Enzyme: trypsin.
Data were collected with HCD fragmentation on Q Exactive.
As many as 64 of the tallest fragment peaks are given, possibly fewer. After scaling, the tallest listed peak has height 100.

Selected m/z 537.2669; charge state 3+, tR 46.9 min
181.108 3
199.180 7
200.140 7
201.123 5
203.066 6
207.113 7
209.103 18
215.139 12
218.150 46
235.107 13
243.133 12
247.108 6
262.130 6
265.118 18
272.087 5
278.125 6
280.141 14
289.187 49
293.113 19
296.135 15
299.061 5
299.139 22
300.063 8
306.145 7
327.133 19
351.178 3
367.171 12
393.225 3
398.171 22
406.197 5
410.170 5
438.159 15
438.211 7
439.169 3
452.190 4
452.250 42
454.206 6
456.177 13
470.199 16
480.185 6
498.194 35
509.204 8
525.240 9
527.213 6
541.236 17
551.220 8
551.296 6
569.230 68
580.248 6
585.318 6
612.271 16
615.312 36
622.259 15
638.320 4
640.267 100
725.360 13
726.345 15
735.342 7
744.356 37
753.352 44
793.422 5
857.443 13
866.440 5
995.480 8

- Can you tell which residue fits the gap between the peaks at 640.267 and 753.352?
  The gap is 113.085, which matches leucine or isoleucine (L/I), residue mass 113.084.

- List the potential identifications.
  * DSSAHAALLEYYAAK	99%

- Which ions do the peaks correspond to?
  181.108 is AH-CO internal, 200.140 is y2-H2O, 201.123 is y2-NH3, 203.066 is b2, 207.113 is YA-CO internal, 209.103 is AH internal, 215.139 is LE-CO internal, 218.150 is y2, 235.107 is YA internal, 243.133 is LE internal, 265.118 is EY-CO internal, 272.087 is b3-H2O, 278.125 is SAH-H2O internal, 280.141 is AHA internal, 289.187 is y3, 293.113 is EY internal, 296.135 is SAH internal, 299.139 is YY-CO internal, 306.145 is YAA internal, 327.133 is YY internal, 351.178 is AHAA internal, 367.171 is SAHA internal, 393.225 is HAAL internal, 398.171 is YYA internal, 406.197 is LEY internal, 452.250 is y4, 456.177 is EYY internal, 470.199 is a5, 480.185 is b5-H2O, 498.194 is b5, 527.213 is EYYA internal, 541.236 is a6, 551.220 is b6-H2O, 569.230 is b6, 612.271 is a7, 615.312 is y5, 622.259 is b7-H2O, 640.267 is b7, 725.360 is a8, 726.345 is y6-H2O, 735.342 is b8-H2O, 744.356 is y6, 753.352 is b8, 857.443 is y7, 866.440 is b9, 995.480 is b10